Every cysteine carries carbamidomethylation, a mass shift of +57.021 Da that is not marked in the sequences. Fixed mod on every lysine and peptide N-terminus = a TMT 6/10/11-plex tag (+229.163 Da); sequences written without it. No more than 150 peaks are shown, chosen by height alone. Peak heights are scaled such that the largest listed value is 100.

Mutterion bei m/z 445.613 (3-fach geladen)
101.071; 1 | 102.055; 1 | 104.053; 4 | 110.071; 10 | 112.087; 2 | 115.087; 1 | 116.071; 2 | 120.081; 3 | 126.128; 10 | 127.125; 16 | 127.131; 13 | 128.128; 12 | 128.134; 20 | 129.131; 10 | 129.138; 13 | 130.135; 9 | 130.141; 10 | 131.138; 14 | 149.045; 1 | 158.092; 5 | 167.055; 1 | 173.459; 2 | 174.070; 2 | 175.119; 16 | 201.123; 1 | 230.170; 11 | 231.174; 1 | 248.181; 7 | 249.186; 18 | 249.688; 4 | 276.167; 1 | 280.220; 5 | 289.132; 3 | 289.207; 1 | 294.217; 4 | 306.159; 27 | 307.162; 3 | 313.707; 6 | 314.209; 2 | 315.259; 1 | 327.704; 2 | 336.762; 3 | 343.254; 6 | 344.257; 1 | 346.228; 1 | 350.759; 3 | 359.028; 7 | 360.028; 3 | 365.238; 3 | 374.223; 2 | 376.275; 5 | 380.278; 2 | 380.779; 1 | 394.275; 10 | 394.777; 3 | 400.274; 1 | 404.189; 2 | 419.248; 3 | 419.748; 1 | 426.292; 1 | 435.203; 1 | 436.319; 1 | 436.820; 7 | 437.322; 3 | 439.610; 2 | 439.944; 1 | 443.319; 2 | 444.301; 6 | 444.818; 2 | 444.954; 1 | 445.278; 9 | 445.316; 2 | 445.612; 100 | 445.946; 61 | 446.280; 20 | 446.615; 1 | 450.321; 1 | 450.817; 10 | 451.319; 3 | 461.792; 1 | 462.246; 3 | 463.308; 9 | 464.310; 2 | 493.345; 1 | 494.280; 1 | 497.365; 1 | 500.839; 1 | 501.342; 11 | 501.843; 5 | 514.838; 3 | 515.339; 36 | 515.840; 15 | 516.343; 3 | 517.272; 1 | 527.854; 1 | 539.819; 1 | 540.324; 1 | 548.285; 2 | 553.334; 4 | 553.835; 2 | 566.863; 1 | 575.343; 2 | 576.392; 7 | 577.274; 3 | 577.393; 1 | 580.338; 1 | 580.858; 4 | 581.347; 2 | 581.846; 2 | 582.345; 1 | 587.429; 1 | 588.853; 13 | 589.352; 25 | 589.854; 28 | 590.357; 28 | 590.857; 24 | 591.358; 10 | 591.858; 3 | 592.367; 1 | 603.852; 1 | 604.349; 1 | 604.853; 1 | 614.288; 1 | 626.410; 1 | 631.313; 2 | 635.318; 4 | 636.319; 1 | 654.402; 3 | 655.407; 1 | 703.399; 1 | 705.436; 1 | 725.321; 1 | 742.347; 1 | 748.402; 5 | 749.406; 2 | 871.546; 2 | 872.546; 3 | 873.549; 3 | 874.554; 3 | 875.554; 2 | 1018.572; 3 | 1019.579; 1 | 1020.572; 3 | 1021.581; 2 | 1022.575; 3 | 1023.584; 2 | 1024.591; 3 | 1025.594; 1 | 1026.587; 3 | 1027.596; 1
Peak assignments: 175.119: y1, 306.159: y2, 435.203: y3, 548.285: y4, 635.318: y5, 748.402: y6, 587.429: b1, 294.217: b1++, 350.759: b2++, 394.275: b3++, 450.817: b4++, 515.339: b5++, 580.858: b6++, 158.092: y1-NH3, 289.132: y2-NH3, 439.610: parent-H2O+++, 445.612: parent+++, 314.209: int(LSL), 102.055: imm(E), 104.053: imm(M), 112.087: imm(R-NH3), 230.170: whole tag, 126.128: reporter, 127.125: reporter, 127.131: reporter, 128.128: reporter, 128.134: reporter, 129.131: reporter, 129.138: reporter, 130.135: reporter, 130.141: reporter, 131.138: reporter, 231.174: whole tag M+1, 307.162: y2 M+1, 394.777: b3++ M+1, 439.944: parent-H2O+++ M+1, 445.946: parent+++ M+1, 446.280: parent+++ M+2, 446.615: parent+++ M+3, 451.319: b4++ M+1, 515.840: b5++ M+1, 516.343: b5++ M+2, 636.319: y5 M+1, 749.406: y6 M+1
Peptide call: KLSLEMR - 99%
Bonds covered: 6 of 6
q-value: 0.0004
Measured neutral mass: 1333.817 Da

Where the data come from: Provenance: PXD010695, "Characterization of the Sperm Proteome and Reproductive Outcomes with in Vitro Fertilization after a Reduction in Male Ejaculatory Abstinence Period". The sample was obtained from Homo sapiens. Sample details: material: sperm from semen; clinical group: normal. Digest: trypsin. Data were collected with HCD fragmentation on Orbitrap Fusion.